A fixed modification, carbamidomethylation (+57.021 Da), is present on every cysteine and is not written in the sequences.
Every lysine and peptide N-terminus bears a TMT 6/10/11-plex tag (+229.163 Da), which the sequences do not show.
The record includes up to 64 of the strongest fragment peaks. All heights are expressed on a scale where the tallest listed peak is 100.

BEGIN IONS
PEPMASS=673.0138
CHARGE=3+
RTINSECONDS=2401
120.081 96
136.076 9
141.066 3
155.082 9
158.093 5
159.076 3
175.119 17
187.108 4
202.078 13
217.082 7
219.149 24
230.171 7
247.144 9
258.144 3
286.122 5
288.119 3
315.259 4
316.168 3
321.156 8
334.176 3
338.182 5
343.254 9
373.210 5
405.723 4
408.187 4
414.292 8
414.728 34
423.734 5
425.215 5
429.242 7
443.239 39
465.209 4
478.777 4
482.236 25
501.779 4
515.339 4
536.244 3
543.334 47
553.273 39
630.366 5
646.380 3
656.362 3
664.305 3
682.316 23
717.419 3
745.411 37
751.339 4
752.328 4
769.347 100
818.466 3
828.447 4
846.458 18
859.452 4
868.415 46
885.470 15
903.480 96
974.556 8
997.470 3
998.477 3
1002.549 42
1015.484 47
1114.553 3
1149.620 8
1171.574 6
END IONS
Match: IAEMATGVFVSEAGSYR, 0.50 or LAEMATGVFVSEAGSYR, 0.50
Neutral mass: 2016.020 Da
Labelled peaks for the leading candidate:
- y1 +R, 175.119
- y2 +Y, 338.182
- y3 +S, 425.215
- y4 +G, 482.236
- y5 +A, 553.273
- y6 +E, 682.316
- y7 +S, 769.347
- y8 +V, 868.415
- y9 +F, 1015.484
- y10 +V, 1114.553
- y11 +G, 1171.574
- b1 +I, 343.254
- b2 +A, 414.292
- b3 +E, 543.334
- b5 +MA, 745.411
- b6 +T, 846.458
- b7 +G, 903.480
- b8 +V, 1002.549
- b9 +F, 1149.620
- y1-17, 158.093
- y2-17, 321.156
- y3-17, 408.187
- y4-17, 465.209
- y5-17, 536.244
- y6-18, 664.305
- y7-18, 751.339
- y7-17, 752.328
- y9-18, 997.470
- b4-18, 656.362
- b6-18, 828.447
- b7-18, 885.470
- a1, 315.259
- a3, 515.339
- a5, 717.419
- a6, 818.466
- a8, 974.556
- int. TG-18, 141.066
- int. TG, 159.076
- int. VS, 187.108
- int. SE, 217.082
- int. VF-28, 219.149
- int. VF, 247.144
- int. TGV, 258.144
- int. SEA, 288.119
- int. FVS-18, 316.168
- int. FVS, 334.176
- F immonium, 120.081
- Y immonium, 136.076
- tag ion, 230.171
- y9-18 M+1, 998.477

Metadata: The origin of the sample is Chryseobacterium sp. P567. Recorded for this sample: strain: WX1; material: cells; time: 24 h; medium: doxycycline degradation medium. Protein cleavage by trypsin. Peptides were fragmented with HCD and the spectra were recorded on Orbitrap Exploris 480.